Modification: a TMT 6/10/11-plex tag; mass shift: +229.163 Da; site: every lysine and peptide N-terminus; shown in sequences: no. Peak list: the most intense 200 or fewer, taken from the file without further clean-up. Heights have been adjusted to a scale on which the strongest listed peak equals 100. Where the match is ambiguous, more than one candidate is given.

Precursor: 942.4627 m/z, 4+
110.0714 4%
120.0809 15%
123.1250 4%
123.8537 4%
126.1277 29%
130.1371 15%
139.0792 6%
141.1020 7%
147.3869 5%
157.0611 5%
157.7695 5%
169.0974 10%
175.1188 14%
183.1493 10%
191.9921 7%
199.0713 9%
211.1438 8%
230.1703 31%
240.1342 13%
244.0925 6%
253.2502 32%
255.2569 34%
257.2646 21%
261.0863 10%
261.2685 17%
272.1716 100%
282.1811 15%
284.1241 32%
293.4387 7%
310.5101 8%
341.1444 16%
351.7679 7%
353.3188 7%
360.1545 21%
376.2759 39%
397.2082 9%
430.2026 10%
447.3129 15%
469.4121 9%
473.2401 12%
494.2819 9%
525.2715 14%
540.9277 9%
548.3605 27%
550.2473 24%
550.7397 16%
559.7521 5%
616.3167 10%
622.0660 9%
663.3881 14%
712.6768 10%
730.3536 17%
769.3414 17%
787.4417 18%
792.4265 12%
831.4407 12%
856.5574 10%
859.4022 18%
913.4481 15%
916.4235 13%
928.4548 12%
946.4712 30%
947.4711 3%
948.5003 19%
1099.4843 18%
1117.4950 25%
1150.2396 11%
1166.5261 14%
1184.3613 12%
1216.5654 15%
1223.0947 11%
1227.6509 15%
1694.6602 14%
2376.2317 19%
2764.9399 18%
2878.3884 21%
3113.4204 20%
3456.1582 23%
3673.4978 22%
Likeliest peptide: EEQNEGNSVLSGFSSEFLAQTFNTEEDTAK
How sure: 0.90
Mods: only the fixed ones
Elemental formula: C156[13C]8H250N38[15N]2O61
Precursor error: +8.4 ppm
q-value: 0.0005
Precursor neutral mass: 3765.822 Da
Order not shown by the fragments: E1-Q3, N7-S8, L10-E25
Peak annotations:
- 376.2759: y(1)
- 447.3129: y(2)
- 548.3605: y(3)
- 663.3881: y(4)
- 792.4265: y(5)
- 616.3167: b(3)
- 730.3536: b(4)
- 859.4022: b(5)
- 916.4235: b(6)
- 1117.4950: b(8)
- 1216.5654: b(9)
- 1099.4843: b(8)-H2O
- 120.0809: imm(F)
- 230.1703: whole tag
- 126.1277: tag reporter
- 130.1371: tag reporter

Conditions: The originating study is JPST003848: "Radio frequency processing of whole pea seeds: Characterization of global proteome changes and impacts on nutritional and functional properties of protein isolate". Organism of origin: Lathyrus oleraceus subsp. oleraceus. Conditions of this sample: material: seed protein isolate. Proteins were proteolysed with trypsin. Mass spectrometer used: Q Exactive.